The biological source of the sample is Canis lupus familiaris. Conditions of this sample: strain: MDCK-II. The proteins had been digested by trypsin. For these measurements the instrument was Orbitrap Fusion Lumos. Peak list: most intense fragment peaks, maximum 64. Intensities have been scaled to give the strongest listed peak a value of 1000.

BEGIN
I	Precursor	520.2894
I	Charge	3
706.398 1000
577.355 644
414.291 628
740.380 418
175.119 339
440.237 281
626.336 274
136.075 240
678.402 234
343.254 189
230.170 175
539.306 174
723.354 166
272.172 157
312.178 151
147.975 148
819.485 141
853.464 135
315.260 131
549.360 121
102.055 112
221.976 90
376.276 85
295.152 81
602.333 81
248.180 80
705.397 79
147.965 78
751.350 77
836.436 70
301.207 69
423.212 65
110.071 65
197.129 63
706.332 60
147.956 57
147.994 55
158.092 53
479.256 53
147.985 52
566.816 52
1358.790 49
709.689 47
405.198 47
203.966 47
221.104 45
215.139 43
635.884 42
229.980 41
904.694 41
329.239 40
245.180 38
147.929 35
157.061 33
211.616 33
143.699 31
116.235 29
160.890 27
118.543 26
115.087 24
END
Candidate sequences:
1. [+229.1629]-IAYELNSVQHR 99%
Formula: C66[13C]4H112N19[15N]O20
Error: -0.2 ppm
Explained intensity: 74%
Bond coverage: 10 of 10
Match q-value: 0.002
From protein: Acetyl-CoA carboxylase 1 (ACACA, A0A8C0RX08)
Protein positions: 1196-1206
Taxon: Canis lupus
Observed mass: 1557.846 Da
Specificity: one end was not made by the enzyme
Annotated peaks:
ion	m/z
b4	706.398
b3	577.355
b2	414.291
y6	740.380
y1	175.119
y3	440.237
y5	626.336
immonium Y	136.075
a4	678.402
b1	343.254
tag ion	230.170
y4	539.306
y6-NH3	723.354
y2	312.178
b5	819.485
y7	853.464
a1	315.260
a3	549.360
immonium E	102.055
y2-NH3	295.152
y7-NH3	836.436
y3-NH3	423.212
immonium H	110.071
y1-NH3	158.092